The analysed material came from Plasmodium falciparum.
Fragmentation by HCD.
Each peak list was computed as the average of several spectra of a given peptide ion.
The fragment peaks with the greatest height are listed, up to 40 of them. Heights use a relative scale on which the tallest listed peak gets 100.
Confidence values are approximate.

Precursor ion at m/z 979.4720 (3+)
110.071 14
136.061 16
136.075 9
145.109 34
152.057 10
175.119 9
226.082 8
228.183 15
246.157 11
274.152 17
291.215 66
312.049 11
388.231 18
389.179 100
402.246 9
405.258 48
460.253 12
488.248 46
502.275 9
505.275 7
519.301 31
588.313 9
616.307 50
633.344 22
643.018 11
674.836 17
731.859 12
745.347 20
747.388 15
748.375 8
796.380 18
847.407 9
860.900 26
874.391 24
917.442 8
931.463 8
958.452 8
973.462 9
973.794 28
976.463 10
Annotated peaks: 389.179 b2 | 291.215 y1 | 616.307 b4 | 405.258 y2 | 488.248 b3 | 145.109 whole tag | 519.301 y3 | 973.794 precursor-17^3 | 860.900 b12^2 | 874.391 b6 | 633.344 y4 | 745.347 b5 | 796.380 b11^2 | 388.231 y2-17 | 674.836 b9^2 | 274.152 b1 | 747.388 y5 | 731.859 b10^2 | 460.253 a3 | 246.157 a1 | 502.275 y3-17 | 973.462 precursor-18^3 | 588.313 a4 | 917.442 b13^2 | 958.452 y7-17
Putative peptide: [+144.1021]-EDVQEEMAK[+144.1021]NEELQNNNNNNK[+144.1021]
Probability: 0.99
Monoisotopic mass: 2935.3943 Da | Cleavages seen: 16 of 20 | Protein: Proline--tRNA ligase (proRS, Q8I5R7) | Position in protein: 190-210 | Species: Plasmodium falciparum